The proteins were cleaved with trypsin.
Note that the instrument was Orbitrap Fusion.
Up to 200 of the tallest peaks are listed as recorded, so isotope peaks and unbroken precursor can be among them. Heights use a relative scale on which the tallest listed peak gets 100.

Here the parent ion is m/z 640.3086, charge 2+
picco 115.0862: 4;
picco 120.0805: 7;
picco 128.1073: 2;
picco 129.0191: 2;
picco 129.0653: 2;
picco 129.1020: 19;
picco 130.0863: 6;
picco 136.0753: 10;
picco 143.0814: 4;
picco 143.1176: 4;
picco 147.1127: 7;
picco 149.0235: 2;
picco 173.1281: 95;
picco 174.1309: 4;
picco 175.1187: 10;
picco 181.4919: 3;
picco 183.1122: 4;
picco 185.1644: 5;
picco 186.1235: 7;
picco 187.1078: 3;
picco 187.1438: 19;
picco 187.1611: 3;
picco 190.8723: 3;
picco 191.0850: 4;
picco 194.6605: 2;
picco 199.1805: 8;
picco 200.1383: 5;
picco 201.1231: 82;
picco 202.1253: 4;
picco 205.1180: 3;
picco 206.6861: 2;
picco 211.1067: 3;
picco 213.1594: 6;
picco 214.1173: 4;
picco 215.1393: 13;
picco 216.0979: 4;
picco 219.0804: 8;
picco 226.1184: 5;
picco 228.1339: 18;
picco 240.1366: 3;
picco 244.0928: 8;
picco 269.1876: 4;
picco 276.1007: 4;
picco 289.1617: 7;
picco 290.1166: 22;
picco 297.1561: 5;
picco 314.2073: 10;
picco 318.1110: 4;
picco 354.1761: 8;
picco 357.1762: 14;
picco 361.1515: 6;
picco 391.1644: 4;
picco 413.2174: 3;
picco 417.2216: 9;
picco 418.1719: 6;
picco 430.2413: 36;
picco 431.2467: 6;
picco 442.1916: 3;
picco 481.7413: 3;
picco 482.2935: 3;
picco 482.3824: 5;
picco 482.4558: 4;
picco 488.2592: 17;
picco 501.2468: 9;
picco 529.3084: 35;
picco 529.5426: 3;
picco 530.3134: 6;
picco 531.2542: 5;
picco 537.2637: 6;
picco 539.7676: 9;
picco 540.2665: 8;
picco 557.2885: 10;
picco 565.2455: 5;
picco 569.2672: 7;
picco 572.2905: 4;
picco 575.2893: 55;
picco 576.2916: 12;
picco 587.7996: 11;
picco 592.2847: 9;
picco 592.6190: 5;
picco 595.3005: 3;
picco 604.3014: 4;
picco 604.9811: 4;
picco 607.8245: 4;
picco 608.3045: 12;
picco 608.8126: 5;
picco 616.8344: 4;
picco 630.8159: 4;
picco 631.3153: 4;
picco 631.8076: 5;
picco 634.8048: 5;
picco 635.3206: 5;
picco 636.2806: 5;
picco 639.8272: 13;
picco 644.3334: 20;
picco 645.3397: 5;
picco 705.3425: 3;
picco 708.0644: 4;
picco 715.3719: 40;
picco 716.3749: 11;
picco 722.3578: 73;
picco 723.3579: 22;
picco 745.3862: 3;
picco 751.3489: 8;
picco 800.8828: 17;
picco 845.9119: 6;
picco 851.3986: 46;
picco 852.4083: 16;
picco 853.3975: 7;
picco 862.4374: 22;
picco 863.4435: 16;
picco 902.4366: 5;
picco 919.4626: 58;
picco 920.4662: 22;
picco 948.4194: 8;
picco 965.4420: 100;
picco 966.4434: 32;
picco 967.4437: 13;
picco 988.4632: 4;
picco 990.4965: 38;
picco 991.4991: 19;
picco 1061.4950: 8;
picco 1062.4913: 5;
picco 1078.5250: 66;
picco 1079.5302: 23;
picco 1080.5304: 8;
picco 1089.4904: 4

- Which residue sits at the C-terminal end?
  Arginine, i.e. R.

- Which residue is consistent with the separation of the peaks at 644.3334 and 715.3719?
  The separation is 71.0385, consistent with alanine (A) at residue mass 71.0371.

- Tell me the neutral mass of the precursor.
  That works out to 1278.603 Da: (m/z − 1.00728) × 2.

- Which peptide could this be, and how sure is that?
  AAM(ox)AGFADVPGTR
Confidence in the match: very high
Alternative assignments: none

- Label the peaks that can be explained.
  [(919.4626, "y9"), (715.3719, "y7"), (990.4965, "y10"), (430.2413, "y4"), (529.3084, "y5"), (862.4374, "y8"), (920.4662, "y9 iso1"), (290.1166, "b3"), (644.3334, "y6"), (991.4991, "y10 iso1"), (863.4435, "y8 iso1"), (608.3045, "precursor-CH4SO 2+"), (716.3749, "y7 iso1"), (175.1187, "y1"), (501.2468, "b6-CH4SO"), (354.1761, "b5-CH4SO"), (120.0805, "imm. F"), (569.2672, "y11 2+"), (361.1515, "b4"), (431.2467, "y4 iso1"), (418.1719, "b5"), (530.3134, "y5 iso1"), (565.2455, "b6"), (645.3397, "y6 iso1"), (636.2806, "b7"), (902.4366, "y9-NH3"), (226.1184, "b3-CH4SO"), (297.1561, "b4-CH4SO"), (276.1007, "int. M(ox)AG"), (143.0814, "b2"), (115.0862, "a2"), (413.2174, "y4-NH3")]
Likely also present: TVINEFSAQNR/2 at m/z 639.83, with b2 201.1231, y2 289.1617, b3 314.2073, y3 417.2216, y4 488.2592, b5 557.2885, y5 575.2893, y6 722.3578, y7 851.3986, y8 965.4420, y9 1078.5250